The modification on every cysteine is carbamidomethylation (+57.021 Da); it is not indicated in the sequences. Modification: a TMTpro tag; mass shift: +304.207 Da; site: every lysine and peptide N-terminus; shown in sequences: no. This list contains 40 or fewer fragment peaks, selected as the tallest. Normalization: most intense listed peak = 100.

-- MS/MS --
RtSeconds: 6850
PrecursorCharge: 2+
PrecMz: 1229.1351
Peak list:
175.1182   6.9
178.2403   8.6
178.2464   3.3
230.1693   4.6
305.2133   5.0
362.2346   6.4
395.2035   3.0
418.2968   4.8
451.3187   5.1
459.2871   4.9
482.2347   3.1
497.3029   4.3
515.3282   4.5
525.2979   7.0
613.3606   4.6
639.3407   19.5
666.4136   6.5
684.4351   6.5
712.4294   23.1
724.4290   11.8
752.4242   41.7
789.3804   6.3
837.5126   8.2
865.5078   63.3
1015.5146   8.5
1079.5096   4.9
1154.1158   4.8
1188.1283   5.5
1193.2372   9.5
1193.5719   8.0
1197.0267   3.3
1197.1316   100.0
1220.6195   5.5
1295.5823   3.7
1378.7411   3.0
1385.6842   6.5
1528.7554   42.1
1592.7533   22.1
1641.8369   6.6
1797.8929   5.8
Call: GYNLLPSITDVTM(+15.99)ENNLSR
Estimated probability: 90%
Formula: C99[13C]7H174N26[15N]2O36S
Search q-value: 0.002
Protein: Huntingtin (HTT, P42858)
Location: 986-1004
Species: Homo sapiens
Measured neutral mass: 2456.256 Da
Order not fixed by the main ion series: P6-I8, T9-D10, V11-S18
Annotation: {"y1": 175.1182, "y9": 1079.5096, "y11": 1295.5823, "y14": 1592.7533, "b1": 362.2346, "b2": 525.2979, "b3": 639.3407, "b4": 752.4242, "b5": 865.5078, "b10": 1378.7411, "y9-CH4SO": 1015.5146, "y14-CH4SO": 1528.7554, "y15-CH4SO": 1641.8369, "a2": 497.3029, "a4": 724.4290, "a5": 837.5126, "precursor-CH4SO++": 1197.1316, "precursor-NH3++": 1220.6195, "intact tag": 305.2133}

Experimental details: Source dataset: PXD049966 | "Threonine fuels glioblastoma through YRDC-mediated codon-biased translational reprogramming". The biological material was derived from Homo sapiens. The enzyme used for digestion was trypsin. Instrument: Orbitrap Fusion Lumos; fragmentation: HCD.